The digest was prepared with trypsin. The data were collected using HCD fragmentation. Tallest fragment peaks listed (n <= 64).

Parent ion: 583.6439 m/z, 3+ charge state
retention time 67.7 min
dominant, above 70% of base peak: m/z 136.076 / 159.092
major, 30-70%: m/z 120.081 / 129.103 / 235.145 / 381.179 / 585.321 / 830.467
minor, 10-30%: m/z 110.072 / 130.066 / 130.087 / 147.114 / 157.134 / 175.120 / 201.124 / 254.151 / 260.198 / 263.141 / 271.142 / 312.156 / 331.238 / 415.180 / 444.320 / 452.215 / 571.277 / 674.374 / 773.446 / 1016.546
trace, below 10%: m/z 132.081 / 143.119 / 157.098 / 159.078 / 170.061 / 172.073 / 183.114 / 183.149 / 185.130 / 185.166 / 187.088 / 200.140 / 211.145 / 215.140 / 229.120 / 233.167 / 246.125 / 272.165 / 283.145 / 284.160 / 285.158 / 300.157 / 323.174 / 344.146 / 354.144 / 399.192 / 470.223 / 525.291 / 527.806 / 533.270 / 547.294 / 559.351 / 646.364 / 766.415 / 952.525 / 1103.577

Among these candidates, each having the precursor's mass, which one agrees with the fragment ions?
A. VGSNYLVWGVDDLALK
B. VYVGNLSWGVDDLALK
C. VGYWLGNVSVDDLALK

Answer: B

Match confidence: near certain
Assignments: y1-H2O at 129.103; y1-NH3 at 130.087; Y immonium at 136.076; y1 at 147.114; internal VG at 157.098; internal LA-CO at 157.134; W immonium at 159.092; internal GN at 172.073; internal LS-H2O at 183.114; internal LA at 185.130; internal LS at 201.124; internal DL at 229.120; a2 at 235.145; y2 at 260.198; b2 at 263.141; internal VGN at 271.142; internal GNL at 285.158; internal DLA at 300.157; y3 at 331.238; internal DDL at 344.146; y4 at 444.320; b5 at 533.270; y5 at 559.351; b6 at 646.364; y6 at 674.374; y7 at 773.446; y8 at 830.467; y9 at 1016.546; y10 at 1103.577